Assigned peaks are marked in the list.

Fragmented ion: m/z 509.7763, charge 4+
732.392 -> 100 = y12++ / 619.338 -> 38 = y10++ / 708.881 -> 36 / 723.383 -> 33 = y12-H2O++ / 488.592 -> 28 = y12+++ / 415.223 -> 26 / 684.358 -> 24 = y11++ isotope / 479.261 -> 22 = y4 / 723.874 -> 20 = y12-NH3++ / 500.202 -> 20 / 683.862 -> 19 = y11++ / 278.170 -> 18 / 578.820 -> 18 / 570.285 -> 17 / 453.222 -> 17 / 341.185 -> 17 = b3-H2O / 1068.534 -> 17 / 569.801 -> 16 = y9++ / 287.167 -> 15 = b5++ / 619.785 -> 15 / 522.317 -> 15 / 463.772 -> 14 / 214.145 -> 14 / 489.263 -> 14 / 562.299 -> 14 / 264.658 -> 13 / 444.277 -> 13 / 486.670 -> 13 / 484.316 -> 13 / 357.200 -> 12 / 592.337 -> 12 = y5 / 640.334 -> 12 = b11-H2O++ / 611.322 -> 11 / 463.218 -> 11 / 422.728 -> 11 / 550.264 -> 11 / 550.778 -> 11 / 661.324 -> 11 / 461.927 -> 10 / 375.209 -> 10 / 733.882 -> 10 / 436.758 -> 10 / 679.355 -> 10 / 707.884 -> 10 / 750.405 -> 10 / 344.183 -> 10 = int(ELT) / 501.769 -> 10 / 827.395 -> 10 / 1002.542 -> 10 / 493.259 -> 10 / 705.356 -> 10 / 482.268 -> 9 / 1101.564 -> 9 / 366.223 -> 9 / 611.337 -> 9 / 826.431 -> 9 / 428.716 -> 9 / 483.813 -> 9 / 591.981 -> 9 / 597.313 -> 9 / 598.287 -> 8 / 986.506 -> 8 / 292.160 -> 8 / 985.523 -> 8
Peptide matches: {"TKELTPEVRENFINFAK": 0.90}
Modifications: none
Formula: C92H146N24O28
Intensity explained: 37%
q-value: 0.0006
From protein: Lipocalin 2 (LCN2, E1B6Z6)
Position in protein: 178-194
Organism: Bos taurus
Measured neutral mass: 2035.076 Da
Order not fixed by the main ion series: T1-T5, R9-F12, N14-K17

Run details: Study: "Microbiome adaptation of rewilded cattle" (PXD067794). Species: Bos taurus. Recorded for this sample: material: feces; setting: rewilded free-ranging herd, forest and coastal foraging; extract: microbial cell protein, in-gel tryptic digest. The proteins had been digested by trypsin. The mass spectrometer was timsTOF Pro.